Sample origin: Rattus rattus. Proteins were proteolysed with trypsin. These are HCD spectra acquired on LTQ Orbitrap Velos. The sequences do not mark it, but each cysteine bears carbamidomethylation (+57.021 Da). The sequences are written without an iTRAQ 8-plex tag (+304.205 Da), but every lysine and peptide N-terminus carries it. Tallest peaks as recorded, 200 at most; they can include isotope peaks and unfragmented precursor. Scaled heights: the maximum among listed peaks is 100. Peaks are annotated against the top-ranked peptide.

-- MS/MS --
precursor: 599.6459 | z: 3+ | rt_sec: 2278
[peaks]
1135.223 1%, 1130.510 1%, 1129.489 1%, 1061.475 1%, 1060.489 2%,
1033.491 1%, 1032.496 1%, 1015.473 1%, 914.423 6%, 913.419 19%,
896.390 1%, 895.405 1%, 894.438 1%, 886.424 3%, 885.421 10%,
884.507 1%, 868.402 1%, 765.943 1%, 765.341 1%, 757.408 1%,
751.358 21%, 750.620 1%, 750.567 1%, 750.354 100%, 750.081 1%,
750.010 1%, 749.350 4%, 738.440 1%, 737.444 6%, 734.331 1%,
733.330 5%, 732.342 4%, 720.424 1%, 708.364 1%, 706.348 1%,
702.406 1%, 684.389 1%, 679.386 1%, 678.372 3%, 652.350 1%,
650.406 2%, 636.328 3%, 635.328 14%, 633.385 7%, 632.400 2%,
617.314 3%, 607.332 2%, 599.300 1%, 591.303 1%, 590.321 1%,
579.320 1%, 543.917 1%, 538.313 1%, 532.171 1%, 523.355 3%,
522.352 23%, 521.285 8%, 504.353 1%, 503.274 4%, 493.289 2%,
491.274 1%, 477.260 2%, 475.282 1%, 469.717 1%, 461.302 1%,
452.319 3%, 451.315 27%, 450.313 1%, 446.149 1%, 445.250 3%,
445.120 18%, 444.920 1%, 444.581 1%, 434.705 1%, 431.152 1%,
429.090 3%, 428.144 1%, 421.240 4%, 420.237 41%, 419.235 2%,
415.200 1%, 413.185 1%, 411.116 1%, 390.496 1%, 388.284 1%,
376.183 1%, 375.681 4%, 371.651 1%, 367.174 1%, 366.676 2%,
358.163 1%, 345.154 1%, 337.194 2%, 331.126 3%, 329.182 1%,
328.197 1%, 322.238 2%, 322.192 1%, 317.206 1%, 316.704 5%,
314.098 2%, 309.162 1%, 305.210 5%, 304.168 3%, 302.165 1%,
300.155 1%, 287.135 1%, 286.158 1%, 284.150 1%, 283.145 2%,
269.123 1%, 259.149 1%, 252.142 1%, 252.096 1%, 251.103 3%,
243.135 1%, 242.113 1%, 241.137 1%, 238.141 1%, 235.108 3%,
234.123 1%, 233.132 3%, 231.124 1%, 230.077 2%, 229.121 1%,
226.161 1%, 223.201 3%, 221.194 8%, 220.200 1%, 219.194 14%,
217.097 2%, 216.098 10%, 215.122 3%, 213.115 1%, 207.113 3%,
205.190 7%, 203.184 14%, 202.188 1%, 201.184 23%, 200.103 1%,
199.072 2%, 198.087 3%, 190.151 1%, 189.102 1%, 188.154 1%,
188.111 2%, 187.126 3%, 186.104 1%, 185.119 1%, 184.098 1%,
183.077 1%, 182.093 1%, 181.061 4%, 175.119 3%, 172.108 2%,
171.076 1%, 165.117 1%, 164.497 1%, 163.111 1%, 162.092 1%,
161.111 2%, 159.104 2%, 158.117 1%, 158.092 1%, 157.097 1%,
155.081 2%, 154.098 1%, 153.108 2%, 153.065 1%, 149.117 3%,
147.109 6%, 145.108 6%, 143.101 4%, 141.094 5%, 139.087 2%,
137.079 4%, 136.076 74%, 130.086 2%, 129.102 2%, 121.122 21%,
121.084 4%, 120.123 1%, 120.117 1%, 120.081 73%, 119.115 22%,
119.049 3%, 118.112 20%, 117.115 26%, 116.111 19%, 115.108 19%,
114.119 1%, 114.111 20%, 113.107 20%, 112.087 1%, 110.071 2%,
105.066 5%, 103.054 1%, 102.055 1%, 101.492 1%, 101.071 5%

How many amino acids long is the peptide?
Length: 10 residues.

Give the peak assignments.
101.07 → imm(Q)
113.11 → tag reporter
114.11 → tag reporter
114.12 → tag reporter
115.11 → tag reporter
116.11 → tag reporter
117.12 → tag reporter
118.11 → tag reporter
119.12 → tag reporter
120.12 → tag reporter
120.12 → tag reporter
121.12 → tag reporter
136.08 → imm(Y)
137.08 → imm(Y) M+1
172.11 → QA-CO internal
198.09 → TN-H2O internal
200.10 → QA internal
207.11 → FS-CO internal
216.10 → TN internal
217.10 → FS-H2O internal
226.16 → y1++
230.08 → ND internal
235.11 → FS internal
269.12 → SQA-H2O internal
287.14 → SQA internal
305.21 → cleaved tag
331.13 → TND internal
420.24 → b1
421.24 → b1 M+1
451.32 → y1
452.32 → y1 M+1
493.29 → a2
503.27 → b2-H2O
521.29 → b2
522.35 → y2
523.36 → y2 M+1
607.33 → a3
617.31 → b3-H2O
632.40 → y3-H2O
633.39 → y3-NH3
635.33 → b3
636.33 → b3 M+1
650.41 → y3
720.42 → y4-NH3
732.34 → b4-H2O
733.33 → b4-NH3
734.33 → b4-NH3 M+1
737.44 → y4
738.44 → y4 M+1
750.35 → b4
751.36 → b4 M+1
884.51 → y5
885.42 → a5
886.42 → a5 M+1
895.41 → b5-H2O
896.39 → b5-NH3
913.42 → b5
914.42 → b5 M+1
1032.50 → a6
1033.49 → a6 M+1
1060.49 → b6
1061.48 → b6 M+1

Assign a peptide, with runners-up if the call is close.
{"DTNDYFSQAK": "99%"}